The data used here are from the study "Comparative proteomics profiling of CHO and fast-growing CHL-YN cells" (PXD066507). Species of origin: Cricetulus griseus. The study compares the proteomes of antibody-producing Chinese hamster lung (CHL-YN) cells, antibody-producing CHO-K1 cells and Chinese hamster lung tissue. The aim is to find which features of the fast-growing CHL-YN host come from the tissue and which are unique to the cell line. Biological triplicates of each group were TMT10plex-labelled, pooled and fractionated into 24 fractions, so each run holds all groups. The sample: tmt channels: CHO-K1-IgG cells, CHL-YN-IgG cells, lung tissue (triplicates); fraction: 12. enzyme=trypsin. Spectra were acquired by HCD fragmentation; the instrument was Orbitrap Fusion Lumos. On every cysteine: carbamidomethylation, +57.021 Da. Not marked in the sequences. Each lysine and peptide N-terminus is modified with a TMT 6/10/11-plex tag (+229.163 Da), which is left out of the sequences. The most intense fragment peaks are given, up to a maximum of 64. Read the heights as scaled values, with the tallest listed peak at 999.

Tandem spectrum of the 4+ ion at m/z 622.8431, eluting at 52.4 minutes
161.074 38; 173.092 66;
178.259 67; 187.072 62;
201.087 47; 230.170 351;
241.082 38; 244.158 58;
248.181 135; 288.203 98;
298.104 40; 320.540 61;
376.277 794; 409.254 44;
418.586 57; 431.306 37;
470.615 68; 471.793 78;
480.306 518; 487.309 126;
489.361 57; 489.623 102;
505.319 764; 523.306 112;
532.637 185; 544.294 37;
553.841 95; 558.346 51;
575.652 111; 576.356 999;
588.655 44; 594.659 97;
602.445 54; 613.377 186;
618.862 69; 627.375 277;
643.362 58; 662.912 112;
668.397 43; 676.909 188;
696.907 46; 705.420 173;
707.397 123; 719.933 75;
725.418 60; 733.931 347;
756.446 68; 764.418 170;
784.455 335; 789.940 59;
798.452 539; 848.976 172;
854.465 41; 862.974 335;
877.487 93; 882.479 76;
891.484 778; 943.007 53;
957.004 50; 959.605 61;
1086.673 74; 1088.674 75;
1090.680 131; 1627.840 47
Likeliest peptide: RKTDFFVGGEEGMAEK (99%)
Calculated monoisotopic mass: 2487.3400 Da | Intensity explained: 78% | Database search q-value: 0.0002 | Neutral mass: 2487.343 Da | Residues the ladder does not order: R1-D4
Annotated peaks:
y1	376.277
y2	505.319
y3	576.356
y4	707.397
y5	764.418
b4	959.605
b4(2+)	480.306
b4(3+)	320.540
b5(2+)	553.841
b6(2+)	627.375
b6(3+)	418.586
b7(2+)	676.909
b8(2+)	705.420
b8(3+)	470.615
b9(2+)	733.931
b9(3+)	489.623
b10(2+)	798.452
b10(3+)	532.637
b11(2+)	862.974
b11(3+)	575.652
b12(2+)	891.484
b12(3+)	594.659
b13(2+)	957.004
y2-18	487.309
y2-18(2+)	244.158
y3-18	558.346
b4-17(2+)	471.793
b6-17(2+)	618.862
b7-17(2+)	668.397
b8-17(2+)	696.907
b9-17(2+)	725.418
b10-17(2+)	789.940
b11-17(2+)	854.465
b12-18(2+)	882.479
internal-AE-28	173.092
internal-GE	187.072
internal-AE	201.087
tag ion	230.170